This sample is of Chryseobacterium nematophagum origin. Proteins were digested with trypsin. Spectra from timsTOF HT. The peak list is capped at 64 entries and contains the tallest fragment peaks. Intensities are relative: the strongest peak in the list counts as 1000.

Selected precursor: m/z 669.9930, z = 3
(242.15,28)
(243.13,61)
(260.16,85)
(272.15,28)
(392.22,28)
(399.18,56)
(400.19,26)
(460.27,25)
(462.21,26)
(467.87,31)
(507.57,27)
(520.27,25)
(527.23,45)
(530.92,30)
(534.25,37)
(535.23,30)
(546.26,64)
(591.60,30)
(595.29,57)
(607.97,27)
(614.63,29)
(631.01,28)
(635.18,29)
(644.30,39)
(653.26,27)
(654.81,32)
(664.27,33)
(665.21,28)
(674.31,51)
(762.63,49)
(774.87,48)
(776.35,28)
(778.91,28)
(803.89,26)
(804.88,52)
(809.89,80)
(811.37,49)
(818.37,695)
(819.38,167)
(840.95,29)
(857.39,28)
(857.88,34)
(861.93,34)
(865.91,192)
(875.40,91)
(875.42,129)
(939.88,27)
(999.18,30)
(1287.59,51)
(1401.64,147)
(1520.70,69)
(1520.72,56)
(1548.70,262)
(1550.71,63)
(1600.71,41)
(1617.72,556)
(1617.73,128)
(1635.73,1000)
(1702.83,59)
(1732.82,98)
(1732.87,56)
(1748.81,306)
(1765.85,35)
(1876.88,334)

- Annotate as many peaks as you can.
  260.16 -> y(2), 460.27 -> y(4), 399.18 -> b(3), 527.23 -> b(4), 674.31 -> b(5), 1287.59 -> b(10), 644.30 -> b(10)^2, 1401.64 -> b(11), 1548.70 -> b(12), 774.87 -> b(12)^2, 1635.73 -> b(13), 818.37 -> b(13)^2, 1748.81 -> b(14), 1876.88 -> b(15), 242.15 -> y(2)-H2O, 243.13 -> y(2)-NH3, 819.38 -> y(7)-NH3, 1617.72 -> b(13)-H2O, 865.91 -> b(14)-H2O^2, 1520.70 -> a(12)

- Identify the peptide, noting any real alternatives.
  NHFQFLNDRDNFSIQL (99%)

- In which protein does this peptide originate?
  Nitrilase family protein (D1632_01385, A0A3M7LEY3), residues 235 to 250; it is shared, with other genes numbering 1.